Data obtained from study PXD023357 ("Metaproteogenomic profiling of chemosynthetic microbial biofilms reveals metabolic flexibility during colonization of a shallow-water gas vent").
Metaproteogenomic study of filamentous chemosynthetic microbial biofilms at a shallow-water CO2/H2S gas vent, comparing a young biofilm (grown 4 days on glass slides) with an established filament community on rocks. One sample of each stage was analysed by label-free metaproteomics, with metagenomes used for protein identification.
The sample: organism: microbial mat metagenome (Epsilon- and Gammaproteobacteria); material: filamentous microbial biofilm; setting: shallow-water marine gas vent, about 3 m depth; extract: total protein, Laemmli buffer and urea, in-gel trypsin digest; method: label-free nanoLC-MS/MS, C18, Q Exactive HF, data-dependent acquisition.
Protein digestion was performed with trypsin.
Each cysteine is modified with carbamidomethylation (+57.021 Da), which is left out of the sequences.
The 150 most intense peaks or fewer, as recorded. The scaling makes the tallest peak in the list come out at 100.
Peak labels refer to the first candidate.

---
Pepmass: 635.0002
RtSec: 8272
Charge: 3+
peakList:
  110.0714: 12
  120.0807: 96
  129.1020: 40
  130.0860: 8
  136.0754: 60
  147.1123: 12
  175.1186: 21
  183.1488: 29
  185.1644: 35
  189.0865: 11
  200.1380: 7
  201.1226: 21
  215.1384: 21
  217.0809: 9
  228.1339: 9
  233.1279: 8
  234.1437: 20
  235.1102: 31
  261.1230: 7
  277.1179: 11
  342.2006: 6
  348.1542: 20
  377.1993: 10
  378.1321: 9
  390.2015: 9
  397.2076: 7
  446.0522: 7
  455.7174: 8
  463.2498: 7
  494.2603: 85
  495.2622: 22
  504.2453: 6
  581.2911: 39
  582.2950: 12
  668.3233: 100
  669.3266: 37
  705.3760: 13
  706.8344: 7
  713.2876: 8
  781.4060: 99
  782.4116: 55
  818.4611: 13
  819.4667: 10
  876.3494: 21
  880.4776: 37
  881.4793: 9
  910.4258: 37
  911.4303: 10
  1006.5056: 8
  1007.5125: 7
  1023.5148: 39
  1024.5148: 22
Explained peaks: y1 = 147.1123 | y2 = 234.1437 | y3 = 397.2076 | y4 = 494.2603 | y5 = 581.2911 | y6 = 668.3233 | y7 = 781.4060 | y8 = 880.4776 | b4++ = 261.1230 | b7 = 910.4258 | b7++ = 455.7174 | b8 = 1023.5148 | y1-H2O = 129.1020 | y1-NH3 = 130.0860 | int. NL-CO = 200.1380 | int. IS = 201.1226 | int. NL = 228.1339 | int. FE = 277.1179 | int. ELV = 342.2006 | int. SPY = 348.1542 | int. LFE = 390.2015 | int. NLFE = 504.2453 | imm(F) = 120.0807 | imm(Y) = 136.0754 | y4 isotope = 495.2622 | y5 isotope = 582.2950 | y6 isotope = 669.3266 | y7 isotope = 782.4116 | y8 isotope = 881.4793 | b7 isotope = 911.4303 | b8 isotope = 1024.5148
Sequences that fit: {"YDKNLFELVISSPYSK": "very high, 99%"}
Formula: C89H135N19O27
Precursor error: +0.7 ppm
Matched intensity: 76%
Bond coverage: 10 of 15
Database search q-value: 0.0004
Measured neutral mass: 1901.979 Da